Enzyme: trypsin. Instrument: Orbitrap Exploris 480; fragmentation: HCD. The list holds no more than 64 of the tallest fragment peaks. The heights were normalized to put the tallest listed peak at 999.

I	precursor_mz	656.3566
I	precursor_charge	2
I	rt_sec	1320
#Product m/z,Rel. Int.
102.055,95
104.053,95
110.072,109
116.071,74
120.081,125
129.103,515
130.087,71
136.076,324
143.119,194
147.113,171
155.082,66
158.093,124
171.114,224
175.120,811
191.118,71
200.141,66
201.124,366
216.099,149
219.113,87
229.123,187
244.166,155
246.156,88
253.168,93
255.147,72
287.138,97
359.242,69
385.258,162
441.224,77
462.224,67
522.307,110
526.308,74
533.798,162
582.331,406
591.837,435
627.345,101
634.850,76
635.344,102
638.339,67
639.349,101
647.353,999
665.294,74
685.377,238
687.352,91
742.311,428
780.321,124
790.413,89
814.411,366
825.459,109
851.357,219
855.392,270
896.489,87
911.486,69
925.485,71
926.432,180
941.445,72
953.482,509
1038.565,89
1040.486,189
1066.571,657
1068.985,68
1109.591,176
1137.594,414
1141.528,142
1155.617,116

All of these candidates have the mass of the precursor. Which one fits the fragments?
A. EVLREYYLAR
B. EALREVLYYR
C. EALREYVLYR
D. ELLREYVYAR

EVLREYYLAR, listed as A.

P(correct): 99%
Ion assignments: y1 +R 175.120; y2 +A 246.156; y3 +L 359.242; y4 +Y 522.307; y5 +Y 685.377; y6 +E 814.411; y9 2+ +VLR 591.837; b5 627.345; b6 +Y 790.413; b7 +Y 953.482; b8 +L 1066.571; b9 +A 1137.594; y1-NH3 158.093; y8-NH3 2+ 533.798; a1 102.055; a2 201.124; a7 925.485; a8 1038.565; parent-H2O 2+ 647.353; Imm-Y 136.076